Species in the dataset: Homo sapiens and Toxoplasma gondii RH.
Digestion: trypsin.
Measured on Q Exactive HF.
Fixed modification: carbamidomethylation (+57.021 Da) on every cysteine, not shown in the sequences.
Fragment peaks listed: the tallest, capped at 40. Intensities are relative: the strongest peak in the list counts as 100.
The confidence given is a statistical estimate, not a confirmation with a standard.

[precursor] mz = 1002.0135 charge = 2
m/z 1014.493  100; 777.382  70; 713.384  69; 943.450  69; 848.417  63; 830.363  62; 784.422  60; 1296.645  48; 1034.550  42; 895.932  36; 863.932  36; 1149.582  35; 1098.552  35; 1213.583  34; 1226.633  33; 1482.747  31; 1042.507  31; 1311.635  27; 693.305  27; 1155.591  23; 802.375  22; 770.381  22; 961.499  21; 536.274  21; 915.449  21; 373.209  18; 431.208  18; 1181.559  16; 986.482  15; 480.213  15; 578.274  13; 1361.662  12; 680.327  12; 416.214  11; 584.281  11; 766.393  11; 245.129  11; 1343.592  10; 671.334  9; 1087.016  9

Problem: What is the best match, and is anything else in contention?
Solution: {"VLPFWFDHIAPSIM[Oxidation]EGK": 0.99}

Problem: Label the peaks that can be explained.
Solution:
- 480.213: y(4)
- 680.327: y(6)
- 777.382: y(7)
- 848.417: y(8)
- 961.499: y(9)
- 1098.552: y(10)
- 1213.583: y(11)
- 895.932: y(15)^2
- 1042.507: b(8)
- 1155.591: b(9)
- 1226.633: b(10)
- 416.214: y(4)-CH4SO
- 713.384: y(7)-CH4SO
- 784.422: y(8)-CH4SO
- 1149.582: y(11)-CH4SO
- 863.932: y(15)-CH4SO^2
- 431.208: int(PFW)
- 578.274: int(PFWF)
- 693.305: int(PFWFD)
- 830.363: int(PFWFDH)

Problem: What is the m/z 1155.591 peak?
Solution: Ion b(9) is the peak at m/z 1155.591: the first 9 residues (VLPFWFDHI), charge 1+.

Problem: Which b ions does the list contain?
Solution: b8, b9 and b10.